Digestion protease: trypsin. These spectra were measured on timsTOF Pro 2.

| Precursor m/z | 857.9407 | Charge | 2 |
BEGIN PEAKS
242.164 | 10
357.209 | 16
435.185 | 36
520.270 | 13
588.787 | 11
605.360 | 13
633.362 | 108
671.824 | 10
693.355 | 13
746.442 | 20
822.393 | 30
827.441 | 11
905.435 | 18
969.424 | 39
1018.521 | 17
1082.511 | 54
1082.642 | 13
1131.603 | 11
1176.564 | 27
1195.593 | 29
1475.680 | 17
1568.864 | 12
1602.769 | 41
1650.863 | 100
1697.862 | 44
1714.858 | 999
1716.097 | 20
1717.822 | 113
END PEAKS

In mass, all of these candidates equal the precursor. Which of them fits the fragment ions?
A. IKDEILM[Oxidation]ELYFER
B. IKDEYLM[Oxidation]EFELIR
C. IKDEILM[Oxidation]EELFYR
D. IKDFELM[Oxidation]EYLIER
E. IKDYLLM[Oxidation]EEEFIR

E = IKDYLLM[Oxidation]EEEFIR. Count of matched b and y ions: 1 for A, 1 for B, 1 for C, 1 for D and 9 for E.

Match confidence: 99%
Annotation:
357.209,b3
520.270,b4
605.360,a5
633.362,b5
693.355,y5
746.442,b6
822.393,y6
905.435,y7-CH4SO
969.424,y7
1082.511,y8
1131.603,y9-CH4SO
1195.593,y9
1714.858,p